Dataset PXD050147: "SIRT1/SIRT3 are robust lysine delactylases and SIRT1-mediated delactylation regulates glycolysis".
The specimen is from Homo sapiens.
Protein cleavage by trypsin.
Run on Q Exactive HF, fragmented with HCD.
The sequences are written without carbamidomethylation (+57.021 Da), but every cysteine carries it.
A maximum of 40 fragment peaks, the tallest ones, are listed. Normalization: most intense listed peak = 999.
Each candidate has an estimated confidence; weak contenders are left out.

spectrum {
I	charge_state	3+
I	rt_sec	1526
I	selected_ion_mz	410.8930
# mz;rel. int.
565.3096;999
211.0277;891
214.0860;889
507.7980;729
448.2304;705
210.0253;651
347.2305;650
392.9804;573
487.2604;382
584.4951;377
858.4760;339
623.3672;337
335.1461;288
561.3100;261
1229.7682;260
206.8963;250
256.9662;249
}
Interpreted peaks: 335.15 is y2+, 448.23 is y3+, 507.80 is y7++, 561.31 is y4+, 565.31 is y8++, 858.48 is y6+
ID: TDRPK(lac)ILCR
How sure: fairly confident, 85%
PTMs: lactylation on K5
Chemical formula: C51H91N17O16S
Calculated mass: 1229.6550 Da
Intensity explained: 38%
Backbone bonds with an ion: 6 of 8
Protein match: Transcription factor Gibbin (AHDC1, Q5TGY3)
Residues: 387-395
Taxon: Homo sapiens
Observed mass: 1229.657 Da
Residues whose order the peaks leave open: P4-K5, C8-R9